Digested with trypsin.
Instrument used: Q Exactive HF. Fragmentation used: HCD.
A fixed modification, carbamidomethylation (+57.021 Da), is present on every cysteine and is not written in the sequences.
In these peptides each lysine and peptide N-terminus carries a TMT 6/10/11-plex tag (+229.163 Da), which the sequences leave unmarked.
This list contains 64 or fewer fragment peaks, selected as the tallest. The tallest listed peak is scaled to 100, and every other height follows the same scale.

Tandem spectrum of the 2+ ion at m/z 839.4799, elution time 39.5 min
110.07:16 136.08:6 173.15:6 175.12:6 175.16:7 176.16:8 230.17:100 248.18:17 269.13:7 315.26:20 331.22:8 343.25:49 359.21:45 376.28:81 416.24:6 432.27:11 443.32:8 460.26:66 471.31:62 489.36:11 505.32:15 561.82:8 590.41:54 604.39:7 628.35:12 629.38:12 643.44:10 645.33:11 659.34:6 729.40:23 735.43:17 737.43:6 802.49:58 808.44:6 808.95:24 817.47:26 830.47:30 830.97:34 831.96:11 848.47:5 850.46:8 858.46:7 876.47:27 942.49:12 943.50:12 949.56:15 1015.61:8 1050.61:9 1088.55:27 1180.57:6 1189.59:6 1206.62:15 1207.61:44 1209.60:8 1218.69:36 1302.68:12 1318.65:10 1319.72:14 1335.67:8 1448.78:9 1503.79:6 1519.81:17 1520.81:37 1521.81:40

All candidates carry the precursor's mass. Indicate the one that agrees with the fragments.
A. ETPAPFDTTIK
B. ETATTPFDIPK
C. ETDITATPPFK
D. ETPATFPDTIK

D fits best. b and y ions matched to peaks: 12 for A, 6 for B, 6 for C and 15 for D.

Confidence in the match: 99%
Ions assigned:
mz,ion
230.17,intact tag
376.28,y1+
460.26,b2+
802.49,y5+
590.41,y3+
359.21,b1+
1218.69,y9+
830.97,parent-NH3++
830.47,parent-H2O++
1088.55,b8+
876.47,b6+
729.40,b5+
949.56,y6+
628.35,b4+
1302.68,b10+
489.36,y2+
432.27,a2+
1050.61,y7+
331.22,a1+
858.46,b6-H2O+
1189.59,b9+
848.47,a6+
Another precursor seems to contribute: IQPQMDMVEK [z=2] - b2+ 471.31, y2+ 505.32, y3+ 604.39, y4+ 735.43, y5+ 850.46, b6+ 942.49